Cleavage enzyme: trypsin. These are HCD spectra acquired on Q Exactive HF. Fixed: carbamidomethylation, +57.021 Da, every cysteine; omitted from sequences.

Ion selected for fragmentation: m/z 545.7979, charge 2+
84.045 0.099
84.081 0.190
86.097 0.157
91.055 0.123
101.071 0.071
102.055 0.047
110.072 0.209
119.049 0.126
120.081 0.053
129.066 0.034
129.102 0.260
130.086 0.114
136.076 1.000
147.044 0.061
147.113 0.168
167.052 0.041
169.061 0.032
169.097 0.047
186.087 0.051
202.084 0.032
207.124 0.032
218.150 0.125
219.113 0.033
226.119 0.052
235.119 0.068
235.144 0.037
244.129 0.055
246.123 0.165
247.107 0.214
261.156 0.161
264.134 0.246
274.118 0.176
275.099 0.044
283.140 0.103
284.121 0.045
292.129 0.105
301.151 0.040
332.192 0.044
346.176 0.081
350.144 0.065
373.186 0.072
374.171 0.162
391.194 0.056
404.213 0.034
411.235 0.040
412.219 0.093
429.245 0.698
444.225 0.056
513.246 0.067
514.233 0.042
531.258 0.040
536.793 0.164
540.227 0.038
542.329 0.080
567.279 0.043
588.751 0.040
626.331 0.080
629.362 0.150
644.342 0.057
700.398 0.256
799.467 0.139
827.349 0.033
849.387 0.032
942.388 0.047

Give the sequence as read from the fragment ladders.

Precursor at m/z 545.7979 and 2+, hence neutral mass 1089.581 Da.

y series read C-terminus first; origin at water plus a proton (19.018):
y1 147.113: +128.095 = K
y2 261.156: +114.043 = N
y3 332.192: +71.036 = A
y4 429.245: +97.053 = P
y5 542.329: +113.084 = L/I
y6 629.362: +87.033 = S
y7 700.398: +71.036 = A
y8 799.467: +99.069 = V
Step from the final y ion to the whole peptide (MH+): 291.12 = a gap that fits Q + Y (order open)

b ladder from the N-terminus, baseline proton = 1.007:
b2 292.129: +291.122 = a gap that fits Q + Y (order open)
b3 391.194: +99.065 = V

Partial sequence: {291.122}VASLPANK. L = Leu or Ile.

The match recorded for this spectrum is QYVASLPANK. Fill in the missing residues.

QY weighs 291.122, for the gap of 291.122.
Calculated mass 1089.582 Da; observed 1089.581 Da.

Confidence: 99%
Assigned peaks: {"Y immonium": 136.076, "y4": 429.245, "y1-H2O": 129.102, "y7": 700.398, "a2": 264.134, "K-NH3 immonium": 84.081, "b2-H2O": 274.118, "y1": 147.113, "parent-H2O²⁺": 536.793, "b3-NH3": 374.171, "y2": 261.156, "L/I immonium": 86.097, "y6": 629.362, "y8": 799.467, "y1-NH3": 130.086, "b2": 292.129, "internal PAN": 283.140, "Q-NH3 immonium": 84.045, "y4-NH3": 412.219, "y5": 542.329, "b3-H2O": 373.186, "a1": 101.071, "b6-H2O": 644.342, "b3": 391.194, "b4-H2O": 444.225, "y2-NH3": 244.129, "internal AN": 186.087, "internal PA": 169.097, "y3": 332.192, "y4-H2O": 411.235, "b5-H2O": 531.258}